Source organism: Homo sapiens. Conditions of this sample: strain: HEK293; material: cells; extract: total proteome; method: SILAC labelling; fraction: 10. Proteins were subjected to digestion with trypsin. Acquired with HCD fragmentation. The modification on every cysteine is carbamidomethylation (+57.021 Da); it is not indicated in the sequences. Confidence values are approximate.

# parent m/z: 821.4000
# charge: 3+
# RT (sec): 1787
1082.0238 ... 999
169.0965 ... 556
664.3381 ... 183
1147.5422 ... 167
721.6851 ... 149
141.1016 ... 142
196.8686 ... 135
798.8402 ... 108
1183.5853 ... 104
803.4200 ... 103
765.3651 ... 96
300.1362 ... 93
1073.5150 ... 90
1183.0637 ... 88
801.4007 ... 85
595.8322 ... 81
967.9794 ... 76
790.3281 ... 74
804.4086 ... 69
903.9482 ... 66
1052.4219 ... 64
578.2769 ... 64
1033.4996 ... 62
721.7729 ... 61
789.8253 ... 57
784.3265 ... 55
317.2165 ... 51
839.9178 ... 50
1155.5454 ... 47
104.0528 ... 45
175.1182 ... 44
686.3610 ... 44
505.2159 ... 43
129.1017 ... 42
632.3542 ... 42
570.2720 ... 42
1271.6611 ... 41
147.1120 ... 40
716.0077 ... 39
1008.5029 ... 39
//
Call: PAMPMQQARPAQPQEHPFASSR
Certainty: 0.90
Molecular formula: C105H164N34O31S2
Monoisotopic mass: 2461.1743 Da
Bond coverage: 12 of 21
Source protein: Protein transport protein Sec23B (SEC23B, Q15437)
Position in protein: 209-230
Measured neutral mass: 2461.178 Da
Residues the ladder does not order: R9-Q12, P13-E15, P17-S21
Annotation:
M immonium 104.05
a2 141.10
b2 169.10
y1 175.12
b3 300.14
y10++ 578.28
y6 664.34
y19+++ 721.69
y20+++ 765.37
y7 801.40
y14++ 804.41
y15++ 839.92
y16++ 903.95
y17++ 967.98
y18++ 1033.50
y19-NH3++ 1073.52
y19++ 1082.02
y20++ 1147.54
y10 1155.55
y21++ 1183.06